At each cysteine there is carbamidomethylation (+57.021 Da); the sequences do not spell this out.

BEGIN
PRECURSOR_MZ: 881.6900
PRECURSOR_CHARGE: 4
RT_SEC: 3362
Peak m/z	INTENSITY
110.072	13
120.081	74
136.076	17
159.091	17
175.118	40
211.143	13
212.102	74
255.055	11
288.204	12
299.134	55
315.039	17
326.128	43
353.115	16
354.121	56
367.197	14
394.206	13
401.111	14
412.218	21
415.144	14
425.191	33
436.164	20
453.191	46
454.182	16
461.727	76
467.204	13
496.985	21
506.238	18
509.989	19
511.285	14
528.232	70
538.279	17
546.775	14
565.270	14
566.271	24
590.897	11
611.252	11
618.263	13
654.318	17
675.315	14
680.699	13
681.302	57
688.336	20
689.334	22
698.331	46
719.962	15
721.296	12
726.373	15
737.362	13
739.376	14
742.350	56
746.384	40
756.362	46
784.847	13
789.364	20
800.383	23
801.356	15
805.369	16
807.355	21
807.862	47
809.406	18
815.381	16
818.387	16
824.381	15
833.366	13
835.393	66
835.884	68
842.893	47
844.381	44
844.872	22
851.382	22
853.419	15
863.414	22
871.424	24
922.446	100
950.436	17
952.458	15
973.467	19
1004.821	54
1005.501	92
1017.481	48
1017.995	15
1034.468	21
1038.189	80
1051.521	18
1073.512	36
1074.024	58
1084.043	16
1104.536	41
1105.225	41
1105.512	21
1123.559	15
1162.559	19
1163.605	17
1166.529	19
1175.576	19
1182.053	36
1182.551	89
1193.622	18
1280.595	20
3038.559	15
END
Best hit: PNSLVGLQTLHPYNTFAAGFN(+0.98)STGLPHSHSTTR
Conf.: 90%
Also possible: n/a
Modifications: deamidation on N21
Calculated monoisotopic mass: 3522.7280 Da
Explained intensity: 33%
Protein match: Neuroligin-3 (NLGN3, Q9NZ94)
Measured neutral mass: 3522.731 Da
Peak identities: {"110.072": "immonium H", "120.081": "immonium F", "136.076": "immonium Y", "175.118": "y_1", "212.102": "b_2", "299.134": "b_3", "394.206": "b_4-H2O", "412.218": "b_4", "461.727": "y_8²⁺", "511.285": "b_5", "546.775": "y_10²⁺", "688.336": "y_6", "689.334": "y_13-H2O²⁺", "698.331": "y_13²⁺", "756.362": "y_21³⁺", "800.383": "y_15²⁺", "835.884": "y_16²⁺", "871.424": "y_17²⁺", "922.446": "y_8", "1038.189": "y_29³⁺", "1175.576": "y_11-H2O", "1182.551": "y_22²⁺"}

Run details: Derived from Homo sapiens. Precursor fragmentation: HCD.